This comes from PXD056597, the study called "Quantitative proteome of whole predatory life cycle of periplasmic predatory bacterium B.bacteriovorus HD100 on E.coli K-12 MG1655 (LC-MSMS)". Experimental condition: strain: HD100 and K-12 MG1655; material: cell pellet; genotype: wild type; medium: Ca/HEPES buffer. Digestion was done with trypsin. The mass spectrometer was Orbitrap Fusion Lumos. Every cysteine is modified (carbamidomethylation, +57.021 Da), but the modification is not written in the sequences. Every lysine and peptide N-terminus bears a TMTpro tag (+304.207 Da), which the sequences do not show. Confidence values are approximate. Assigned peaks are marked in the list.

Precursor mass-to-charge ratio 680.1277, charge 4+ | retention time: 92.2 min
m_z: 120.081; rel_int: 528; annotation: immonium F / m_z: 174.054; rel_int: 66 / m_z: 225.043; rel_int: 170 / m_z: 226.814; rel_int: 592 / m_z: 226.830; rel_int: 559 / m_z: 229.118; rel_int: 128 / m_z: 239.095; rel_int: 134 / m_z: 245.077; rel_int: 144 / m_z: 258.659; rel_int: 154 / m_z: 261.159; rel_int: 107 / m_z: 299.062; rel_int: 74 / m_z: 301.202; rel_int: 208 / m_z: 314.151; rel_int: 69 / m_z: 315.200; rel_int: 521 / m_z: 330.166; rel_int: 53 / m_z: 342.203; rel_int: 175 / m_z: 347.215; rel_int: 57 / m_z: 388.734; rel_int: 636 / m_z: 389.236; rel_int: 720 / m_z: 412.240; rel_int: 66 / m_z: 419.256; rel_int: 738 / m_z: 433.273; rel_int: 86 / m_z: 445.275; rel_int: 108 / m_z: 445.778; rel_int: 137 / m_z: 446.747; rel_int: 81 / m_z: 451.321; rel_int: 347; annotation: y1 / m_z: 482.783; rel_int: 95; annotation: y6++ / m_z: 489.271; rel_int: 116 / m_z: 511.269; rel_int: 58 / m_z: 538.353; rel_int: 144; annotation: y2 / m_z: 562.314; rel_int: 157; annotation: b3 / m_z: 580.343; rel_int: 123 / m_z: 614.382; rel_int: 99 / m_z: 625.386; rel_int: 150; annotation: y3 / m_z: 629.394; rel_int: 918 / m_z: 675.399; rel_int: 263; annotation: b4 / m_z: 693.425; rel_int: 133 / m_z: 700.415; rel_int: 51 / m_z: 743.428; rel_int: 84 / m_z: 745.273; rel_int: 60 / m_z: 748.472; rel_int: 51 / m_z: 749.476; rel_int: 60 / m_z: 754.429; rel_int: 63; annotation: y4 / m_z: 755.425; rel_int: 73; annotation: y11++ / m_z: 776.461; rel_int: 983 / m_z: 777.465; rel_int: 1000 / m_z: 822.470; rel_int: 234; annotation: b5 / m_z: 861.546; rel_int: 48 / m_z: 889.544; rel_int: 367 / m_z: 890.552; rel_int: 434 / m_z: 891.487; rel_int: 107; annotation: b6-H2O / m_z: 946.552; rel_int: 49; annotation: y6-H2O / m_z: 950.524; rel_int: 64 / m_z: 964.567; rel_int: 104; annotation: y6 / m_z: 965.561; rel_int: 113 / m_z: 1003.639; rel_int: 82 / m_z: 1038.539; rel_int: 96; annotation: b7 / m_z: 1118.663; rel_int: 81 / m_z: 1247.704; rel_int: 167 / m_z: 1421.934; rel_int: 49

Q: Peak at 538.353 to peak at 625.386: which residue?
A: The gap is 87.033, which matches serine (S), residue mass 87.032.

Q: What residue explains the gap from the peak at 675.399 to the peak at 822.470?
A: The gap is 147.071, which matches phenylalanine (F), residue mass 147.068.

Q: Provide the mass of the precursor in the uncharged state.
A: Result 2716.482 Da; calc: (m/z − 1.00728) × 4.

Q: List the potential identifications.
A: AEGLFSELGLTPSFPLESSK
Confidence: 99%

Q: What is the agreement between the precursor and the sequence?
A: Using the theoretical m/z of 680.1278, one obtains an error of -0.1 ppm.